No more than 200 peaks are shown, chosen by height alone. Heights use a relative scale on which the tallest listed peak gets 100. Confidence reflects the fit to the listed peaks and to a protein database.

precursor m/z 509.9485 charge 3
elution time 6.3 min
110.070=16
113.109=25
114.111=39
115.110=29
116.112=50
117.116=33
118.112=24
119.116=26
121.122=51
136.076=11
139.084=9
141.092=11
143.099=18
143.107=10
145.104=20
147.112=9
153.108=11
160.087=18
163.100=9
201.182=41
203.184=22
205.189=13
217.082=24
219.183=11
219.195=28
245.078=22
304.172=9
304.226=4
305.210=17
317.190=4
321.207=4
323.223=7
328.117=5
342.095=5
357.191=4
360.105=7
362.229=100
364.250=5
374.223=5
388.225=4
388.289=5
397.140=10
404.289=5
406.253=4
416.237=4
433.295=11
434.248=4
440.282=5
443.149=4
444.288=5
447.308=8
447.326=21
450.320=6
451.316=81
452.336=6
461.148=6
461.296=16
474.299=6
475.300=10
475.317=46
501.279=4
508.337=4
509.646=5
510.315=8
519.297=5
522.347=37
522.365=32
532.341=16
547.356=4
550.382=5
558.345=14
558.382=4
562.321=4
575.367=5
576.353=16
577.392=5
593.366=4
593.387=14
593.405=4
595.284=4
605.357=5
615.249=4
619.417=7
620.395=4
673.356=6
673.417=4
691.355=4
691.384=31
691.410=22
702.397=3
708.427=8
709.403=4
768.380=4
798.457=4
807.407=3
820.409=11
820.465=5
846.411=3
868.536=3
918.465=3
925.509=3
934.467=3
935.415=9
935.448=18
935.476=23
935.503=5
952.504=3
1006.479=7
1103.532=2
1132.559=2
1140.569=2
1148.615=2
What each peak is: 451.316: y1, 522.347: y2, 593.387: y3, 708.427: y4, 952.504: y6, 362.229: b1, 475.317: b2, 576.353: b3, 691.384: b4, 820.409: b5, 935.448: b6, 1006.479: b7, 433.295: y1-H2O, 575.367: y3-H2O, 934.467: y6-H2O, 1148.615: y8-H2O, 558.345: b3-H2O, 673.356: b4-H2O, 447.326: a2, 360.105: internal-DED, 461.148: internal-TDED, 305.210: tag ion, 113.109: tag reporter, 114.111: tag reporter, 115.110: tag reporter, 116.112: tag reporter, 117.116: tag reporter, 118.112: tag reporter, 119.116: tag reporter, 121.122: tag reporter
Best hit: [iTRAQ8plex]-GITDEDAAK[iTRAQ8plex]
Conf.: almost certain, 99%
Modifications: an iTRAQ 8-plex tag on the N-terminus and an iTRAQ 8-plex tag on K9; Chemical formula: C51[13C]14H110N16[15N]2O23; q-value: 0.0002; Neutral mass: 1526.824 Da; Order taken from the database: none

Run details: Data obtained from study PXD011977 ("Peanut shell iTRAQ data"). The analysed material came from Arachis hypogaea. Sample conditions: run type: fraction series; material: shell; extract: high-pH reversed-phase peptide fraction; itraq channels: mixed treatment conditions. Digestion protease: trypsin. Recorded on TripleTOF 5600.